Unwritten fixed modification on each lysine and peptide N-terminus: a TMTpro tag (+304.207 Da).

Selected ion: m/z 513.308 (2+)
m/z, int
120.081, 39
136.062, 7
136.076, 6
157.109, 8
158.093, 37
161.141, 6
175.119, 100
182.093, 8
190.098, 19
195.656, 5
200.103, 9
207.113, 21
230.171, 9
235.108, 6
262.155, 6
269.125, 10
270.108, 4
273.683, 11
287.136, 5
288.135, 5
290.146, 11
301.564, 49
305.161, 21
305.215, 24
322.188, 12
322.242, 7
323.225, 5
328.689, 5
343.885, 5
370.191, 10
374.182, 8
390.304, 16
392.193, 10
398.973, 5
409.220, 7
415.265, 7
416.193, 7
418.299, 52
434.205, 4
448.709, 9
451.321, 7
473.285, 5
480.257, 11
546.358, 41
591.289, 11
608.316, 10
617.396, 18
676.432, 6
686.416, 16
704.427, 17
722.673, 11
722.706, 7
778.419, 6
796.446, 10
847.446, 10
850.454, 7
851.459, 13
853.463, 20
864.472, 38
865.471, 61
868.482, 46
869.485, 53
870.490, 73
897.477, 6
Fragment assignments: 175.119 y1+ | 322.188 y2+ | 409.220 y3+ | 480.257 y4+ | 546.358 b3+ | 617.396 b4+ | 704.427 b5+ | 157.109 y1-H2O+ | 158.093 y1-NH3+ | 305.161 y2-NH3+ | 392.193 y3-NH3+ | 415.265 b2-H2O+ | 686.416 b5-H2O+ | 676.432 a5+ | 120.081 immonium F | 305.215 tag ion
Peptide call: AGLASFR, probability 0.95
Modified residues: only the fixed ones
Calculated mass: 1024.5990 Da
Taxon: Mus musculus

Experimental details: Sample from Mus musculus. The proteins were cleaved with trypsin. Acquired on Q Exactive HF with HCD.